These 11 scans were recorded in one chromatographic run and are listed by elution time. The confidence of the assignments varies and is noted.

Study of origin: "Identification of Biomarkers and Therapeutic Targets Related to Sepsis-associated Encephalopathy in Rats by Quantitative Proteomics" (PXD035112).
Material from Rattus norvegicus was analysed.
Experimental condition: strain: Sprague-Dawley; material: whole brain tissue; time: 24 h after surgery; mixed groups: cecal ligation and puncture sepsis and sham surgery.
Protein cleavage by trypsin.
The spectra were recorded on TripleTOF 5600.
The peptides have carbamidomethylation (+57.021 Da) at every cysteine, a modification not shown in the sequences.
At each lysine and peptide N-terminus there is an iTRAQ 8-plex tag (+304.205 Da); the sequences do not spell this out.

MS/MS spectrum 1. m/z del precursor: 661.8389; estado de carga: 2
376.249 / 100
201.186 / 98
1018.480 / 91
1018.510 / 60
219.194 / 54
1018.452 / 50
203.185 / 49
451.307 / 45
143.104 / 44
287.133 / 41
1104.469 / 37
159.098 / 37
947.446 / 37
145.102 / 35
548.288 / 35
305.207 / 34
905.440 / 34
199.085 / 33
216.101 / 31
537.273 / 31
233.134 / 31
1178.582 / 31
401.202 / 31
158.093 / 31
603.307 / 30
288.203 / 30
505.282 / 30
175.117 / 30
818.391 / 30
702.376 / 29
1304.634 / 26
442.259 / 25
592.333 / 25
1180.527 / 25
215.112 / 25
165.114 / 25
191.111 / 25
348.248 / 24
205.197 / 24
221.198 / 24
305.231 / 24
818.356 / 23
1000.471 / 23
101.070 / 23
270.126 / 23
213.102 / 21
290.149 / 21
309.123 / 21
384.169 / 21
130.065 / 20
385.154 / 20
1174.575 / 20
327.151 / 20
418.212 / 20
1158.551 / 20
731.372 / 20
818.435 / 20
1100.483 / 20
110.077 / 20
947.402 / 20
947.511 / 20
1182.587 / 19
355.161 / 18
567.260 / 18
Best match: AESQGQWGR
Match confidence: 0.99
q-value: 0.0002
Species: Rattus norvegicus
Explained peaks: Imm-Q 101.070; y1-NH3 158.093; y1 175.117; y2-NH3 215.112; b1 376.249; y3-NH3 401.202; y3 418.212; b3 592.333; y5 603.307; b4-H2O 702.376; y6 731.372; y7 818.391; y8 947.446

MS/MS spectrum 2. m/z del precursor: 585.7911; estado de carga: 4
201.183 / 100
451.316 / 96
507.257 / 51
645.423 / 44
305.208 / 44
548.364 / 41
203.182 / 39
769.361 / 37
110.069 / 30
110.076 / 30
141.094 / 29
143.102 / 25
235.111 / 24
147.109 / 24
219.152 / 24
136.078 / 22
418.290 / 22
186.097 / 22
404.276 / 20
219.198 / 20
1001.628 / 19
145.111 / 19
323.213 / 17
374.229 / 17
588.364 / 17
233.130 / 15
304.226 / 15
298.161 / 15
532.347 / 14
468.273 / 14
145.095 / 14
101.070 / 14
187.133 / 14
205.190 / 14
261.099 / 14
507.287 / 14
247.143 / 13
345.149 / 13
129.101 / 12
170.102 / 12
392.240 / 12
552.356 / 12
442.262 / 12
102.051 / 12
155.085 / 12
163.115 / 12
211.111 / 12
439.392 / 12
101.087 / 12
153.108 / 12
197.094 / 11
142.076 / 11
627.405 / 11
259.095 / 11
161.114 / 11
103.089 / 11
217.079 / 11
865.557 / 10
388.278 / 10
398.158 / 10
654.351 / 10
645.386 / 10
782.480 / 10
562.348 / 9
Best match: SDFDPGQDTYQHPPK
Match confidence: 0.99
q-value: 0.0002
Species: Rattus norvegicus
Explained peaks: Imm-Q 101.070; Imm-H 110.069; Imm-Y 136.078; intact tag 305.208; y3²⁺ 323.213; b1 392.240; y1 451.316; y2 548.364; y3-H2O 627.405; y3 645.423; b3 654.351; b4 769.361; y4 782.480

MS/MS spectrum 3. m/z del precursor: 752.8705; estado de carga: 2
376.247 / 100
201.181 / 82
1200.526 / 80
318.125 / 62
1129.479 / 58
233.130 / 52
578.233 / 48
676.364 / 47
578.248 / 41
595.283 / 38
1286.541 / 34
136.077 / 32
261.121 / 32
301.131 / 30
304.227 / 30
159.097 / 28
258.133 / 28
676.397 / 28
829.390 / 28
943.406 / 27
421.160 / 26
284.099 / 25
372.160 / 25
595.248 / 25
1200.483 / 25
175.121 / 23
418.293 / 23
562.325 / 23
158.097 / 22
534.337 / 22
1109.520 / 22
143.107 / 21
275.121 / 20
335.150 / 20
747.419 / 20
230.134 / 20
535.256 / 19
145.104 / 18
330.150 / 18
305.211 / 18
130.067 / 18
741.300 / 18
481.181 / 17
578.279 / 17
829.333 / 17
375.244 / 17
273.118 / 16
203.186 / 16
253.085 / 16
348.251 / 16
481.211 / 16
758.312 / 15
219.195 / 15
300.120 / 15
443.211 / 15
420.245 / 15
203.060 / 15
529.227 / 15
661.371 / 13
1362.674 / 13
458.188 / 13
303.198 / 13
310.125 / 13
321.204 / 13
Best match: AWNAYPYCR
Match confidence: 0.99
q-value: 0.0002
Explained peaks: Imm-Y 136.077; y1 175.121; intact tag 305.211; y2-NH3 318.125; y2 335.150; a1 348.251; b1 376.247; y3-NH3 481.181; a2 534.337; b2 562.325; y4-NH3 578.233; b3 676.364; y5-NH3 741.300; b4 747.419; y5 758.312; y7 943.406; y8 1129.479

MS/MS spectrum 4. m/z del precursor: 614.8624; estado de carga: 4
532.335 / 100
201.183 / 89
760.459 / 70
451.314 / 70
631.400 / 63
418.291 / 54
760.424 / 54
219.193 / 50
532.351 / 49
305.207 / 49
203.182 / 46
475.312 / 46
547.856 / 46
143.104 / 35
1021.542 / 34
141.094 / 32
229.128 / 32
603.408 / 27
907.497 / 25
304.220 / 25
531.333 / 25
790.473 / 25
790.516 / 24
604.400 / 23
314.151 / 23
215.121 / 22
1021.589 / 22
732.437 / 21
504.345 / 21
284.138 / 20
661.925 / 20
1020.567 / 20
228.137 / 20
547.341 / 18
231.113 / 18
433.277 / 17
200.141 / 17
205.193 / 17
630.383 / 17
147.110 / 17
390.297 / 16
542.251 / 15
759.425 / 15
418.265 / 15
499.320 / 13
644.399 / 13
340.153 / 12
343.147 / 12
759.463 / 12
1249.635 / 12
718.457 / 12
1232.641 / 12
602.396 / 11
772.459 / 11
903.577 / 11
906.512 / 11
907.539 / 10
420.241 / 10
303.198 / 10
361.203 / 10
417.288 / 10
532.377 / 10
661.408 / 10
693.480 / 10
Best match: LGGVEFNIDLPNKK
Match confidence: 0.99
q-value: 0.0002
Species: Rattus norvegicus
Explained peaks: a1 390.297; b1 418.291; y1 451.314; b2 475.312; y3²⁺ 499.320; a3 504.345; b3 532.335; y4²⁺ 547.856; a4 603.408; y5²⁺ 604.400; b4 631.400; PNK internal 644.399; y6²⁺ 661.925; y7²⁺ 718.457; b5 760.459; b6 907.497; b7 1021.542; b9-NH3 1232.641

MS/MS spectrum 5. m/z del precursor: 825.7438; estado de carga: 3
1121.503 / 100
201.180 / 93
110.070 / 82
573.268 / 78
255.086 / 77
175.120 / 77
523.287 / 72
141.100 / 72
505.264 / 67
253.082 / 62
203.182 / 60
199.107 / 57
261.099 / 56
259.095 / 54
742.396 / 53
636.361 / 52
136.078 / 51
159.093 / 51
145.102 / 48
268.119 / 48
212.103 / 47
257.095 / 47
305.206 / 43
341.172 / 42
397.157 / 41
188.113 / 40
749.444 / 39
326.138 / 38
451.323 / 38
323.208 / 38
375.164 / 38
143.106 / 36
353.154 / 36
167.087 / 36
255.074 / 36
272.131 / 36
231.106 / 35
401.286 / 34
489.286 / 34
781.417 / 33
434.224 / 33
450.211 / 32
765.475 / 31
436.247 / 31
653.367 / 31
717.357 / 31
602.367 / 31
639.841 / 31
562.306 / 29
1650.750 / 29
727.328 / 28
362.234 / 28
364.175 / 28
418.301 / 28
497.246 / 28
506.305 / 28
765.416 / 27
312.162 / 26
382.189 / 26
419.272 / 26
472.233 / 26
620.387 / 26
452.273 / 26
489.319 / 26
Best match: MSIIQTDNFPAEPNYMGSR
Match confidence: 0.90
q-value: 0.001
Species: Rattus norvegicus
Explained peaks: Imm-Y 136.078; y1 175.120; b1 436.247; y4 450.211; b2 523.287; b3 636.361; y6 727.328; b4 749.444; y10 1121.503

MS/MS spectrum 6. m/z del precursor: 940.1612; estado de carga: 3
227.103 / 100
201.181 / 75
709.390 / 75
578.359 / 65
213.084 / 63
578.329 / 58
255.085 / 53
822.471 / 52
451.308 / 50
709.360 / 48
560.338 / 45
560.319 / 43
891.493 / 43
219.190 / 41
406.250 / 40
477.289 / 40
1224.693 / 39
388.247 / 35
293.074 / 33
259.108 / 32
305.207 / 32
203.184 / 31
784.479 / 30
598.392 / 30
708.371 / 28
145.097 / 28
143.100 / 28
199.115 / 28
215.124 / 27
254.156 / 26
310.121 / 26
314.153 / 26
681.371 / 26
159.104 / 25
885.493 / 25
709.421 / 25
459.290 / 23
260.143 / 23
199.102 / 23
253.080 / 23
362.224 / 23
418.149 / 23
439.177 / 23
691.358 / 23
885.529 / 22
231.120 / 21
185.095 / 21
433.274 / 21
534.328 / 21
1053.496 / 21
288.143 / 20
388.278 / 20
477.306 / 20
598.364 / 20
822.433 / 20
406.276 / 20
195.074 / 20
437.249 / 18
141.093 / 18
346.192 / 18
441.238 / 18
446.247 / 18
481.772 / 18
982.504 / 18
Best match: TATMLCAASGNPDPEITWFK
Match confidence: 0.90
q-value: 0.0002
Explained peaks: b2-H2O 459.290; b2 477.289; b3-H2O 560.338; y2 598.392; b4 709.390; y3 784.479; b5 822.471; y4 885.529; b6 982.504; y7 1224.693

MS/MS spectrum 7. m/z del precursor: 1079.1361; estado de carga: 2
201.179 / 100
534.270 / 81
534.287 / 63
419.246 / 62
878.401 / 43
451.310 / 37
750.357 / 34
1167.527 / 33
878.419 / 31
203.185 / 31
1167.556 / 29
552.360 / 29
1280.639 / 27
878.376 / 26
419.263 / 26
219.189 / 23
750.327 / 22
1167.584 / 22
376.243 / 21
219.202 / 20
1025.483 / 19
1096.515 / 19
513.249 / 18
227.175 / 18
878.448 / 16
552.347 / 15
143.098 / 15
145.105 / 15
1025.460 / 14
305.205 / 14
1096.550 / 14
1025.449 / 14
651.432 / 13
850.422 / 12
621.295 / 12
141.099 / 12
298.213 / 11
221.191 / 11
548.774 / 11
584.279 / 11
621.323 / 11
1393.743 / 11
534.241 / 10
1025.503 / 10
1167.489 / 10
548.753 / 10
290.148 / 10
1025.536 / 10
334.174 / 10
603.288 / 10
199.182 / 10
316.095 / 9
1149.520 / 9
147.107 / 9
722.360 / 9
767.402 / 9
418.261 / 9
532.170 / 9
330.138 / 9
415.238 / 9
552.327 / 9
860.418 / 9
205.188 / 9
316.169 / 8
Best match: NDSEQFAALLLVTK
Match confidence: 0.99
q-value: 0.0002
Species: Rattus norvegicus
Explained peaks: FAA internal 290.148; ALL internal 298.213; b1 419.263; y1 451.310; b2 534.287; y2 552.360; b3 621.323; y3 651.432; a4 722.360; b4 750.357; a5 850.422; b5-H2O 860.418; b5 878.419; b6 1025.483; b7 1096.515; b8 1167.556; b9 1280.639; b10 1393.743

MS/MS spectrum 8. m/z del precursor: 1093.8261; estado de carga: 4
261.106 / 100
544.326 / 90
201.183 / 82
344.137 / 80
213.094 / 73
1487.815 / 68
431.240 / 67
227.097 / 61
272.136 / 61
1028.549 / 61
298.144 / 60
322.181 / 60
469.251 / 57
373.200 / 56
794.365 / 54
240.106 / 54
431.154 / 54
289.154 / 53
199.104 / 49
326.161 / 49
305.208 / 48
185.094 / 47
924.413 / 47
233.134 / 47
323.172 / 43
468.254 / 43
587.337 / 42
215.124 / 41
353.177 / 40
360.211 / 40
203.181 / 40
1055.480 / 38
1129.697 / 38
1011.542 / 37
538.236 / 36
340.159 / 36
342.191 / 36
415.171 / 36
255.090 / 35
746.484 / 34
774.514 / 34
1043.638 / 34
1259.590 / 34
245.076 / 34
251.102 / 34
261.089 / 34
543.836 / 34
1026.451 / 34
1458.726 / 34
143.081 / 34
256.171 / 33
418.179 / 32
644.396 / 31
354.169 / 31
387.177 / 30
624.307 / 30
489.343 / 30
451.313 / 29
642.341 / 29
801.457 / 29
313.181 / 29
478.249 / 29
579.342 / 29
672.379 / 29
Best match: RLSLPNTAWGSPSPEAASYGGAVVGLAAEDDEVQQLAANR
Match confidence: 0.60
Explained peaks: y2-NH3 272.136; y3-H2O 342.191; y4 431.240; b7²⁺ 543.836; y5 544.326; b8²⁺ 579.342; b3-NH3 644.396; y6 672.379; b4 774.514; b17-H2O²⁺ 1011.542; y9 1028.549; b11 1487.815

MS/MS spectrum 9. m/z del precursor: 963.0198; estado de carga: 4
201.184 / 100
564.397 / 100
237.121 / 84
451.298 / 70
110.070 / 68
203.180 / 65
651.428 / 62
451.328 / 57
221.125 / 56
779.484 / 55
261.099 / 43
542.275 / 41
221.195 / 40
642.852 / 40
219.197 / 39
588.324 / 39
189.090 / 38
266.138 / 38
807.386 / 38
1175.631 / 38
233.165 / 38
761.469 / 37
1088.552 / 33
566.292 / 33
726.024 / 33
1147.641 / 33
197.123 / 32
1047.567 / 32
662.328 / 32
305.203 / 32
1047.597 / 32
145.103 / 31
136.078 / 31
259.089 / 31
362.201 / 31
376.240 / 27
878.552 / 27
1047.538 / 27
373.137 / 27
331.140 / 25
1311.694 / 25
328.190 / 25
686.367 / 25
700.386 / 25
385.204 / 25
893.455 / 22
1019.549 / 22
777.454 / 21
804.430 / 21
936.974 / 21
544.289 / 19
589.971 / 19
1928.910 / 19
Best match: SRQELEQHSVDTASTSDAVTFITYVQSLK
Match confidence: 0.90
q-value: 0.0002
Explained peaks: Imm-H 110.070; Imm-Y 136.078; y2 564.397; b7²⁺ 588.324; y3 651.428; b17³⁺ 726.024; y4-H2O 761.469; y4 779.484; y5 878.552; b13²⁺ 893.455; b14²⁺ 936.974; b6 1047.567; a7 1147.641; b7 1175.631

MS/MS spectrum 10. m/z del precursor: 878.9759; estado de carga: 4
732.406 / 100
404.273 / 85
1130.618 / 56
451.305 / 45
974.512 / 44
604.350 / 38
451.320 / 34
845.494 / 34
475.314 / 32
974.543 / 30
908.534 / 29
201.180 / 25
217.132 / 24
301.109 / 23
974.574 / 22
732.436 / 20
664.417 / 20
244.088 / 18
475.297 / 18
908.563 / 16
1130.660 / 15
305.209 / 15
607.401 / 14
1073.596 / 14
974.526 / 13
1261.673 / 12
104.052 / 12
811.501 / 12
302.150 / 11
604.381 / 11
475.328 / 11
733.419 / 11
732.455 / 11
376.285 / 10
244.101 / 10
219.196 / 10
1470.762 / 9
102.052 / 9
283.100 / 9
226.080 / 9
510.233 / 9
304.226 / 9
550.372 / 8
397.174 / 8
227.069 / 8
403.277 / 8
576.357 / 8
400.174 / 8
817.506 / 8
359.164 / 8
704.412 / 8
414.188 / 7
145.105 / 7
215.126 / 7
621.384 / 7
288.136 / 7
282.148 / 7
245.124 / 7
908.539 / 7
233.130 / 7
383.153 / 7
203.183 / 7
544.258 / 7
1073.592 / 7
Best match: VAEQLEVGMVGVNEGLISSVECPFGGVK
Match confidence: 0.99
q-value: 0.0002
Species: Rattus norvegicus
Explained peaks: Imm-E 102.052; Imm-M 104.052; PF-CO internal 217.132; NE-H2O internal 226.080; NE internal 244.088; PF internal 245.124; NEG-H2O internal 283.100; VGM internal 288.136; NEG internal 301.109; intact tag 305.209; PFGG internal 359.164; a1 376.285; b1 404.273; y1 451.320; b2 475.314; y2 550.372; a3 576.357; b3 604.350; y3 607.401; y4 664.417; a4 704.412; b4 732.406; y5 811.501; b5 845.494; y6 908.539; b6 974.543; b7 1073.596; b8 1130.618; b9 1261.673; y11 1470.762

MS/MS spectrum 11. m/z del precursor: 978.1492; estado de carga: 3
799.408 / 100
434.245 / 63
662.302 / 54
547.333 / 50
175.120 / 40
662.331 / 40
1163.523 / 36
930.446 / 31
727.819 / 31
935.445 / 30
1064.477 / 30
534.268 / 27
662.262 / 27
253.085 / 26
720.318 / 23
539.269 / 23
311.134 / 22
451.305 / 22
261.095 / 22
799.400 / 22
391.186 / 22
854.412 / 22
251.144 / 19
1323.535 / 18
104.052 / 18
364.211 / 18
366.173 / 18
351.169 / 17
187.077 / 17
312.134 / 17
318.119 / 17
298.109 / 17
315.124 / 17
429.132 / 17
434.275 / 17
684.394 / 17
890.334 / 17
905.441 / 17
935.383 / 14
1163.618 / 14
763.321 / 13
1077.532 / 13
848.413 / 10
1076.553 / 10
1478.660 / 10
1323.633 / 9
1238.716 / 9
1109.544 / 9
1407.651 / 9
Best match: ELHDMFVDM[Oxidation]AM[Oxidation]LVESQGEMIDR
Match confidence: 0.75
Other candidates: ELHDM[Oxidation]FVDM[Oxidation]AMLVESQGEMIDR, 0.15
These differ only in where the modification sits.
Species: Rattus norvegicus
Explained peaks (first sequence): Imm-M 104.052; y1 175.120; LHD internal 366.173; y4 534.268; b6²⁺ 539.269; b2 547.333; b3 684.394; y9 1064.477; b6 1077.532; y10 1163.523